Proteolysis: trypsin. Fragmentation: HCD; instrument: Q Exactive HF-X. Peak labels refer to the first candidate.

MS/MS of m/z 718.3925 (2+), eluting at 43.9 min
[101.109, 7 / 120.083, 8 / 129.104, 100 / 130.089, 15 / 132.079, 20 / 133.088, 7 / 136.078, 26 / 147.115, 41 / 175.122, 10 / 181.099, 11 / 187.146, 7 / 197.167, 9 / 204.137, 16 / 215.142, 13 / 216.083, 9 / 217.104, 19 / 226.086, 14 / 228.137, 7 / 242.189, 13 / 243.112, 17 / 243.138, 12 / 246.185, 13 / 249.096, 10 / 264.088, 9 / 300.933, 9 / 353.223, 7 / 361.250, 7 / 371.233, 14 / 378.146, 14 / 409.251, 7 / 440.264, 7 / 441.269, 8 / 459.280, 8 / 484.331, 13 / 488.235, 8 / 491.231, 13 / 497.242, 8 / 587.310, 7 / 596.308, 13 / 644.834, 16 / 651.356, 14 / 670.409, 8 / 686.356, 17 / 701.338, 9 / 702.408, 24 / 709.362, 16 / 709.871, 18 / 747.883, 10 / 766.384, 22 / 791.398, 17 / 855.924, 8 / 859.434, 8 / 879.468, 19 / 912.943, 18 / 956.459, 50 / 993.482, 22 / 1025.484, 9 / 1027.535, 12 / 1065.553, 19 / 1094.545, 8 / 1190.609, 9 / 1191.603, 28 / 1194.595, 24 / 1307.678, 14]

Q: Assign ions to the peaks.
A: 147.115 (y1) | 246.185 (y2) | 409.251 (y3) | 651.356 (y5) | 766.384 (y6) | 879.468 (y7) | 1065.553 (y8) | 1194.595 (y9) | 1307.678 (y10) | 242.189 (b2) | 371.233 (b3) | 1027.535 (b8) | 1190.609 (b9) | 129.104 (y1-H2O) | 130.089 (y1-NH3) | 353.223 (b3-H2O) | 101.109 (a1) | 136.078 (immonium Y)

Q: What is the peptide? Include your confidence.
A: KLEWIN[Deamidated]NQYVK
Estimated confidence: 0.95

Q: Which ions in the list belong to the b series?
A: b2, b3, b8 and b9.

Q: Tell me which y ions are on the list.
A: y1, y2, y3, y5, y6, y7, y8, y9 and y10.

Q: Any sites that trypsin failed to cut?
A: Cleavage did not occur after K1; the total is 1.